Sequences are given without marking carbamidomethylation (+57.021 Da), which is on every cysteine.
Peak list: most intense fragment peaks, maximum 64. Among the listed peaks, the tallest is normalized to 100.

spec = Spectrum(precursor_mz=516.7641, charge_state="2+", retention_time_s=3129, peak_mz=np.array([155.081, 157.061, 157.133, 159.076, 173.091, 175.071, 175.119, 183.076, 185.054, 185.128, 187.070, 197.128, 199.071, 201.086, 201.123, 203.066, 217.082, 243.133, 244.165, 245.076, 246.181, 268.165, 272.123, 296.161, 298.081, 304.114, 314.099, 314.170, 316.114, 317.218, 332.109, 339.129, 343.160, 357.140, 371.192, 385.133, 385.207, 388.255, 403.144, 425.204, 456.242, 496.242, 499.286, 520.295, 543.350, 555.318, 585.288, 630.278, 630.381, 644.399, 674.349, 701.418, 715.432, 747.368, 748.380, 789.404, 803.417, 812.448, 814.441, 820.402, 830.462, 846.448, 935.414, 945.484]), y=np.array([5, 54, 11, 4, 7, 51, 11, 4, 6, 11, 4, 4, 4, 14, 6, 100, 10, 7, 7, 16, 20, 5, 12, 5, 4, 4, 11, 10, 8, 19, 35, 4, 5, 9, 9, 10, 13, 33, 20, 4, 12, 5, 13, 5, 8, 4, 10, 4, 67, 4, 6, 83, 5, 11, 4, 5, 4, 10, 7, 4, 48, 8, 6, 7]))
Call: SDEAIEAAVK
Confidence: confident
Competing matches: n/a
PTMs: none
Error: +0.1 ppm
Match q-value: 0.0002
Protein match: Chaperone protein ClpB (clpB, O67588)
Residues: 499-508
Organism: Aquifex aeolicus
Cleavage: one end was not made by the enzyme
What each peak is:
mz,ion
157.133,int AI-CO
173.091,int EA-CO
175.071,a2
183.076,int EA-H2O
185.054,b2-H2O
185.128,int AI
201.086,int EA
203.066,b2
217.082,int DE-CO
243.133,int IE
245.076,int DE
246.181,y2
272.123,int EAA
296.161,int EAI-H2O
304.114,a3
314.099,b3-H2O
314.170,int EAI
316.114,int DEA
317.218,y3
332.109,b3
371.192,int EAAV
385.133,b4-H2O
385.207,int AIEA
388.255,y4
403.144,b4
499.286,y5-H2O
630.381,y6
701.418,y7
812.448,y8-H2O
830.462,y8
945.484,y9

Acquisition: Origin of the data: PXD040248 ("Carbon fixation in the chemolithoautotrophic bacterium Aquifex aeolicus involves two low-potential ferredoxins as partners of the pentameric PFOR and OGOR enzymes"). Sample origin: Aquifex aeolicus. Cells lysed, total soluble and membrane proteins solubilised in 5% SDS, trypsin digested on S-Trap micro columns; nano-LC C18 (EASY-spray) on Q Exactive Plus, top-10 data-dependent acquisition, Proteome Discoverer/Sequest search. Sample conditions: strain: VF5; material: cells; medium: SME mineral medium with thiosulfate under H2/CO2; time: late exponential phase; extract: total protein extract (5% SDS), S-Trap digestion. Protease: trypsin. The experiment used HCD for fragmentation.